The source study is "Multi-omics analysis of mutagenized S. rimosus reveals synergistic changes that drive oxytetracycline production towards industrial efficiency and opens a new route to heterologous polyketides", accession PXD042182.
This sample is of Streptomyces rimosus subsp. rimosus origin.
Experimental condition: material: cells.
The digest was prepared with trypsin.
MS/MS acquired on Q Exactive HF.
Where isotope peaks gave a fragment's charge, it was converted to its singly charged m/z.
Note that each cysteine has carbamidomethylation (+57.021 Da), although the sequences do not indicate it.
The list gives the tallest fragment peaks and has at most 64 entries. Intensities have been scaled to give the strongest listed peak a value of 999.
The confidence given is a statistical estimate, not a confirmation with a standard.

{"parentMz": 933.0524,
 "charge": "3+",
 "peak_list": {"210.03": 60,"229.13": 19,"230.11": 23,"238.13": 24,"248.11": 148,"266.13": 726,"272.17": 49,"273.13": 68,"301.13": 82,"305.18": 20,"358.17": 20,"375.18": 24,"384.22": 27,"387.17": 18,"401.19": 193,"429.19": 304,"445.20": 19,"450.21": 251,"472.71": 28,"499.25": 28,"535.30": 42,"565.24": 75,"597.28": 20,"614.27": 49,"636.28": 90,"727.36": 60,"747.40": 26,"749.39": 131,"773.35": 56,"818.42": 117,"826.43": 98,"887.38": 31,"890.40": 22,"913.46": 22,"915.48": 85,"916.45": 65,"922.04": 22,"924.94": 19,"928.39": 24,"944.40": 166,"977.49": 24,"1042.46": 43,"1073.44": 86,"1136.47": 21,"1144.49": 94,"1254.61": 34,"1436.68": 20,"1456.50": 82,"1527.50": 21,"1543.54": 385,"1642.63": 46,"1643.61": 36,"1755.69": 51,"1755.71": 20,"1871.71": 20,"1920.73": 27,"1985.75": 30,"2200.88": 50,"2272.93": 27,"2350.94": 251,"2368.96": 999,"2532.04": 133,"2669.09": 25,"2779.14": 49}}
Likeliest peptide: FERQHMDSSTSAASSSNYCNQMMK
Confidence: 0.60
Fragment matches: 944.40 [b7]; 472.71 [b7++]